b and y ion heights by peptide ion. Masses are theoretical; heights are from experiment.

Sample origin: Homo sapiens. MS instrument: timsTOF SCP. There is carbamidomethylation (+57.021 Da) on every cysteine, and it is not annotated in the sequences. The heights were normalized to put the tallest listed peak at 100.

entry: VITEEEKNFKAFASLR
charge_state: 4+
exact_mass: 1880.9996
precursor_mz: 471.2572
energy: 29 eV
x: [664.378, 593.341, 446.272, 829.430, 591.343, 720.386, 792.473, 375.235, 655.864, 472.240, 701.335, 288.203, 835.431, 1053.584, 784.907, 939.541, 1181.679, 443.250, 527.296]
RelativeIntensity: [100, 69, 50, 35, 34, 32, 31, 26, 26, 26, 26, 25, 25, 25, 21, 21, 17, 13, 10]
annotation: ["y6", "y5", "y4", "b7", "y10^2", "y12^2", "y7", "y3", "y11^2", "b8^2", "b6", "y2", "y14^2", "y9", "y13^2", "y8", "y10", "b4", "y9^2"]

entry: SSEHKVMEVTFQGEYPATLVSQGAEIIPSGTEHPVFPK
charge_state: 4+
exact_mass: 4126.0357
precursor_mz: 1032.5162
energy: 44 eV
x: [876.898, 598.309, 514.247, 839.944, 569.268, 1188.134, 702.335, 391.234, 775.914, 795.367, 587.355, 441.173, 1195.611, 668.336, 799.377, 811.433, 928.419]
RelativeIntensity: [100, 81, 80, 63, 56, 49, 45, 44, 41, 41, 38, 35, 32, 25, 24, 21, 18]
annotation: ["b15^2", "y11^2", "b9^2", "y16^2", "b5", "y23^2", "b12^2", "y3", "y14^2", "b14^2", "y5", "b4", "y11", "b6", "b7", "y15^2", "b8"]

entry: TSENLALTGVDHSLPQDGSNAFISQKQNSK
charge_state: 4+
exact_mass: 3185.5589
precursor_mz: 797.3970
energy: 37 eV
x: [768.389, 545.257, 476.246, 366.704, 575.814, 466.762, 762.376, 704.863, 931.474, 540.296, 318.130, 819.432, 932.516, 432.173, 616.294, 234.145, 826.405, 619.804, 729.378, 887.447, 830.425, 604.341, 874.932, 1043.519, 918.442, 732.400, 719.862]
RelativeIntensity: [100, 95, 81, 78, 76, 67, 67, 65, 65, 62, 59, 52, 49, 48, 48, 47, 46, 43, 41, 40, 38, 34, 31, 27, 21, 20, 19]
annotation: ["b15^2", "b5", "y4", "y6^2", "y10^2", "y8^2", "y14^2", "y13^2", "y17^2", "y9^2", "b3", "y7", "y8", "b4", "b6", "y2", "y15^2", "b12^2", "b7", "b9", "b8", "y5", "y16^2", "y19^2", "b18^2", "y6", "b14^2"]

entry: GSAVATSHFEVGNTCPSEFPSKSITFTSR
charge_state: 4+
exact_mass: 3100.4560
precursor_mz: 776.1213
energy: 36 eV
x: [574.283, 872.422, 572.275, 487.251, 792.407, 808.362, 562.309, 306.161, 315.166, 611.315, 811.431, 987.453, 724.399, 1086.521, 494.230, 1143.543]
RelativeIntensity: [100, 71, 57, 43, 43, 42, 41, 36, 35, 34, 27, 25, 24, 22, 21, 15]
annotation: ["b7", "y15^2", "b12^2", "b6", "y14^2", "b16^2", "y10^2", "y5^2", "b4", "y5", "y7", "b10", "y6", "b11", "b10^2", "b12"]

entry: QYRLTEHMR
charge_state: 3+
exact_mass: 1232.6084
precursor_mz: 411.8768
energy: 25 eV
x: [306.159, 443.218, 553.282, 786.393, 572.261, 292.129, 673.309]
RelativeIntensity: [100, 83, 66, 58, 44, 41, 40]
annotation: ["y2", "y3", "y8^2", "y6", "y4", "b2", "y5"]

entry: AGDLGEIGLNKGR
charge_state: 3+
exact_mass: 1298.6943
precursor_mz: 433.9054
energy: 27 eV
x: [244.093, 644.384, 472.270, 360.235, 322.696, 443.759, 474.278, 379.238, 886.510, 587.362, 757.468, 943.532, 534.788]
RelativeIntensity: [100, 75, 63, 60, 57, 56, 56, 44, 44, 36, 36, 35, 9]
annotation: ["b3", "y6", "y9^2", "y3", "y6^2", "y8^2", "y4", "y7^2", "y8", "y5", "y7", "y9", "b11^2"]

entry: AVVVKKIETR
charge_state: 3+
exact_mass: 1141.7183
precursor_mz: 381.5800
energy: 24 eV
x: [387.745, 486.814, 437.279, 518.293, 270.181, 646.388, 405.209, 536.348, 369.250, 774.483, 276.167, 873.552]
RelativeIntensity: [100, 72, 58, 55, 43, 43, 43, 36, 31, 26, 6, 5]
annotation: ["y6^2", "y8^2", "y7^2", "y4", "b3", "y5", "y3", "y9^2", "b4", "y6", "y2", "y7"]

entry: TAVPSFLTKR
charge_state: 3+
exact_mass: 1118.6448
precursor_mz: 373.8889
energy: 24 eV
x: [424.753, 332.711, 751.446, 303.214, 664.414, 848.499, 517.346, 404.262]
RelativeIntensity: [100, 57, 46, 37, 25, 21, 10, 5]
annotation: ["y7^2", "y5^2", "y6", "y2", "y5", "y7", "y4", "y3"]

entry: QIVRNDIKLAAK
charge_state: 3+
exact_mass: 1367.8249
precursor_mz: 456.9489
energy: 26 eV
x: [289.187, 322.229, 402.271, 218.150, 620.890, 564.348, 643.450, 514.814, 839.473, 497.319, 265.687, 726.389, 530.366, 611.362]
RelativeIntensity: [100, 86, 47, 44, 43, 39, 36, 35, 29, 25, 24, 23, 22, 12]
annotation: ["y3", "y6^2", "y4", "y2", "y11^2", "y10^2", "y6", "y9^2", "b7", "b4", "y5^2", "b6", "y5", "b5"]